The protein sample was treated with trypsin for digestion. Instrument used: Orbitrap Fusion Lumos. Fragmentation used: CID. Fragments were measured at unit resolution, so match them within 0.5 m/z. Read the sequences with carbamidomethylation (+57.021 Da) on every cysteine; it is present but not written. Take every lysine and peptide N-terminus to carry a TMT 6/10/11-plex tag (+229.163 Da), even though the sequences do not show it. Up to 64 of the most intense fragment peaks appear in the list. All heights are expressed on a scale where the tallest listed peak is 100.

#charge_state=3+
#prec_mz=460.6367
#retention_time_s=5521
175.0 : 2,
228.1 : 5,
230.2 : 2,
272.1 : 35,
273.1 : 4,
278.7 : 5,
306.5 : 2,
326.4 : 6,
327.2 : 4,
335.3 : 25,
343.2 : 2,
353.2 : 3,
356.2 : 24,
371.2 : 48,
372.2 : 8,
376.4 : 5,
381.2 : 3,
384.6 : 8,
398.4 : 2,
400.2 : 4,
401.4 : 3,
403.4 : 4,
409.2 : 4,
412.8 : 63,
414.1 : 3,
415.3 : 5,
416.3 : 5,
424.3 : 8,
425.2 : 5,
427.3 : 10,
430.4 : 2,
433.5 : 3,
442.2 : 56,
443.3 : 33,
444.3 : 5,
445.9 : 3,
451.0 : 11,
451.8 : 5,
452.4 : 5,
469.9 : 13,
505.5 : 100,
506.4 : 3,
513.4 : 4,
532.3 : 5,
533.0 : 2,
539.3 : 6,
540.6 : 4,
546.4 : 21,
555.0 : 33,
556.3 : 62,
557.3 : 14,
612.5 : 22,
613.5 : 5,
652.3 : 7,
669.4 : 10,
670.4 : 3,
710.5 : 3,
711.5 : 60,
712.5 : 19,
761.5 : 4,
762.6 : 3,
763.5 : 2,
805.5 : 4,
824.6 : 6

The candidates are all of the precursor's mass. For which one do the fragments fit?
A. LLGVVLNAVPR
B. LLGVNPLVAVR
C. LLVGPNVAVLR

Selected: A, LLGVVLNAVPR. b and y ions matched: 14 for A, 7 for B and 7 for C.

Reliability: very strong, 99%
What each peak is: 175.0 y1, 272.1 y2, 371.2 y3, 442.2 y4, 556.3 y5, 278.7 y5^2+, 669.4 y6, 335.3 y6^2+, 384.6 y7^2+, 343.2 b1, 513.4 b3, 612.5 b4, 711.5 b5, 356.2 b5^2+, 824.6 b6, 412.8 b6^2+, 469.9 b7^2+, 505.5 b8^2+, 555.0 b9^2+, 353.2 y3-H2O, 424.3 y4-H2O, 372.2 y3 M+1, 557.3 y5 M+1, 613.5 b4 M+1, 670.4 y6 M+1, 712.5 b5 M+1